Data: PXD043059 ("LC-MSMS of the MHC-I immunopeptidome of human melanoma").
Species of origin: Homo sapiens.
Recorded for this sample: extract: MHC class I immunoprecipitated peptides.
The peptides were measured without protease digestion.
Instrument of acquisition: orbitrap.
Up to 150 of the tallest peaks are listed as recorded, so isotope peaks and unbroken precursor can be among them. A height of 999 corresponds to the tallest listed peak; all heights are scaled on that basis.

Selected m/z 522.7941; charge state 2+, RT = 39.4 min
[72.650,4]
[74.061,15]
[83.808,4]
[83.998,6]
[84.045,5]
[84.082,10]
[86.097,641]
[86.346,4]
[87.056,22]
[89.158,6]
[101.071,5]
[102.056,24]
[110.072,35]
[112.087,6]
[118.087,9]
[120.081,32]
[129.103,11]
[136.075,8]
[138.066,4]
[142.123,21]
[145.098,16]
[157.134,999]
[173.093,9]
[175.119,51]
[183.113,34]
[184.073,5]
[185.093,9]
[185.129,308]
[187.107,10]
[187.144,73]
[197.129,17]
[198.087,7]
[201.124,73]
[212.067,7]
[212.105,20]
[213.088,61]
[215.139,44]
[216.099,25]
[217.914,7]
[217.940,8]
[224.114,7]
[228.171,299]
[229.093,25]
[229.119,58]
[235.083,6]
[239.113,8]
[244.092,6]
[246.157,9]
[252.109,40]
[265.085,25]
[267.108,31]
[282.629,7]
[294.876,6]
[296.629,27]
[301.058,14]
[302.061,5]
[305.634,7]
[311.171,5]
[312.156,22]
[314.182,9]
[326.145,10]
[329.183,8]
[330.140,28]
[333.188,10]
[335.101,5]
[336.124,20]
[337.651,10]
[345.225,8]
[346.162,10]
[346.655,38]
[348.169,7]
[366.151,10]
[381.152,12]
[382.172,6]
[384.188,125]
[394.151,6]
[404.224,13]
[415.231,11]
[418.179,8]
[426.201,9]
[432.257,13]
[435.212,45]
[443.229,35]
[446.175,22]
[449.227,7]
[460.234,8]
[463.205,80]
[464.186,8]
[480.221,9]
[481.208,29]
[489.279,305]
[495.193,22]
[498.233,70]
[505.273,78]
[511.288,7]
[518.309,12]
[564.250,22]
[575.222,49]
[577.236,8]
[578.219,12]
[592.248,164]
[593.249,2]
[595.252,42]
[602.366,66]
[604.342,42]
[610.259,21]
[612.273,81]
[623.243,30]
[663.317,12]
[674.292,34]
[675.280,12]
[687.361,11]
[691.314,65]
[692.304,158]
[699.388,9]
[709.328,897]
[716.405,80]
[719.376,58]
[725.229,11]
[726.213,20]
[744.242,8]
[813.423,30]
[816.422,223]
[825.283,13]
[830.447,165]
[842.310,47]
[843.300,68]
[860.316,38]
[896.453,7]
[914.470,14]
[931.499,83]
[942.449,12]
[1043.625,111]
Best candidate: ITNNIGSVAR
Confidence: 99%
Mods: none; Calculated monoisotopic mass: 1043.5724 Da; Matched intensity: 25%; Bonds covered: 9 of 9; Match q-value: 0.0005; From protein: Pantothenate kinase 3 (PANK3, Q9H999); Residues: 297-306; Protein's organism: Homo sapiens; Neutral mass: 1043.574 Da
Annotation:
74.061	T immonium
86.097	L/I immonium
87.056	N immonium
112.087	R-NH3 immonium
175.119	y(1)
187.144	a(2)
197.129	b(2)-H2O
215.139	b(2)
246.157	y(2)
311.171	b(3)-H2O
312.156	b(3)-NH3
329.183	b(3)
330.140	int. TNN
345.225	y(3)
415.231	y(4)-NH3
426.201	b(4)-NH3
432.257	y(4)
443.229	b(4)
489.279	y(5)
602.366	y(6)
699.388	y(7)-NH3
716.405	y(7)
813.423	y(8)-NH3
830.447	y(8)
914.470	y(9)-NH3
931.499	y(9)